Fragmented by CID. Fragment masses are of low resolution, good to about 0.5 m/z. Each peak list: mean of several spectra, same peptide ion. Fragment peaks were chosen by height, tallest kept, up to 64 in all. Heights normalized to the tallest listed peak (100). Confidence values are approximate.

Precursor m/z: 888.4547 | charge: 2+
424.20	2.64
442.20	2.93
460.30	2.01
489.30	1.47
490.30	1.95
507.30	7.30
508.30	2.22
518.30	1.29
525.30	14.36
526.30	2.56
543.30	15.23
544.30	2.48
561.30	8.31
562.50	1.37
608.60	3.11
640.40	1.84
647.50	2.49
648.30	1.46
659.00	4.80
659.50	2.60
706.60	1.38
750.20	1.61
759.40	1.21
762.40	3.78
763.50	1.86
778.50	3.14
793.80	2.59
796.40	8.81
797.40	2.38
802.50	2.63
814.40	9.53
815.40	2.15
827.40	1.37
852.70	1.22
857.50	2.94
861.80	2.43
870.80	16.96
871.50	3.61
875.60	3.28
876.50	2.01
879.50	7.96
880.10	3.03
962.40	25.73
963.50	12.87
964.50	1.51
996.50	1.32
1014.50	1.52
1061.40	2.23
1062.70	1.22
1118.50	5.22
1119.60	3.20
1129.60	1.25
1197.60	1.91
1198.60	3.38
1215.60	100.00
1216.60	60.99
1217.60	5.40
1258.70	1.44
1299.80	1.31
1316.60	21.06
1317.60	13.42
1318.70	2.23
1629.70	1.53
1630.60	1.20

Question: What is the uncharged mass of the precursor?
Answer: 1774.895 Da, from (m/z − 1.00728) × 2.

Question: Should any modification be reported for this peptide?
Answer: None.

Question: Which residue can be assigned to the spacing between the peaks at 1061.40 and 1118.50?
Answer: Gap 57.10: glycine (G), residue mass 57.02.

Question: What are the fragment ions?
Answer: 442.20 b5-H2O; 460.30 b5; 518.30 y5; 543.30 b6-H2O; 544.30 b6-H2O+i; 561.30 b6; 647.50 y6; 659.00 y13^2; 762.40 y7; 763.50 y7+i; 796.40 b9-H2O; 802.50 y16^2; 814.40 b9; 815.40 b9+i; 857.50 y8-H2O; 875.60 y8; 876.50 y8+i; 879.50 prec-H2O^2; 962.40 y9; 963.50 y9+i; 996.50 b11-H2O; 1014.50 b11; 1061.40 y10; 1118.50 y11; 1119.60 y11+i; 1129.60 b12; 1197.60 y12-H2O; 1198.60 y12-NH3; 1215.60 y12; 1216.60 y12+i; 1316.60 y13; 1317.60 y13+i

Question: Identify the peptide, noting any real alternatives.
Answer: ATSSLTPGVSLDENGSIK
Conf.: confident

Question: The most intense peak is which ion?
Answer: The peak at m/z 1215.60 is the ion y12, which here means the last 12 residues (PGVSLDENGSIK), charge 1+.

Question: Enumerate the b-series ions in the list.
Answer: b5, b6, b9, b11 and b12.

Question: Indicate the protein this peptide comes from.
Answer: Small ribosomal subunit protein uS7A (rps5, O14277), residues 2 to 19.

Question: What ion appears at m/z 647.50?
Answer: m/z 647.50 = y6; the last 6 residues (ENGSIK), charge 1+.